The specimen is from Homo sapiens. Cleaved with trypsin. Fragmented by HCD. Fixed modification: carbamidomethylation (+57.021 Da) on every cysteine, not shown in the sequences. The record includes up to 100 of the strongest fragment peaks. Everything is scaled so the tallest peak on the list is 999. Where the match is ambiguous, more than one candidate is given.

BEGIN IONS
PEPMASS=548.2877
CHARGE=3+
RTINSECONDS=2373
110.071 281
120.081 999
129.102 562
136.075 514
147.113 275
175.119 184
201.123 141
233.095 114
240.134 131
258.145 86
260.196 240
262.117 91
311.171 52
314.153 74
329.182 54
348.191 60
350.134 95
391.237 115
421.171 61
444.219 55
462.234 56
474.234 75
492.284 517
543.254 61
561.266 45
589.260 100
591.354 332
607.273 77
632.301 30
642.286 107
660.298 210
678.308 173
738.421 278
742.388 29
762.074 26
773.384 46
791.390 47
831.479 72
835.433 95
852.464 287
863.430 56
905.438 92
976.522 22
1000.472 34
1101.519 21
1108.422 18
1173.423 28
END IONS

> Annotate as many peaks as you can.
147.113 -> y1, 260.196 -> y2, 391.237 -> y3, 492.284 -> y4, 591.354 -> y5, 738.421 -> y6, 852.464 -> y7, 258.145 -> b2, 607.273 -> b5, 678.308 -> b6, 791.390 -> b7, 905.438 -> b8, 129.102 -> y1-H2O, 835.433 -> y7-NH3, 240.134 -> b2-H2O, 474.234 -> b4-H2O, 589.260 -> b5-H2O, 660.298 -> b6-H2O, 773.384 -> b7-H2O, 444.219 -> b8-H2O 2+, 201.123 -> int(VT), 233.095 -> int(TM), 262.117 -> int(NF), 348.191 -> int(FVT), 350.134 -> int(SFD), 421.171 -> int(SFDA), 462.234 -> int(NFVT), 120.081 -> imm(F)

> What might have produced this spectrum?
* EKSFDALNFVTMLK - almost certain, 99%

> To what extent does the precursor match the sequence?
Calculated m/z 548.2885 implies an error of -1.4 ppm.

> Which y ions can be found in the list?
y1, y2, y3, y4, y5, y6 and y7.

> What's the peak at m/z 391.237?
Peak at m/z 391.237, assigned y3: the last 3 residues (MLK), charge 1+.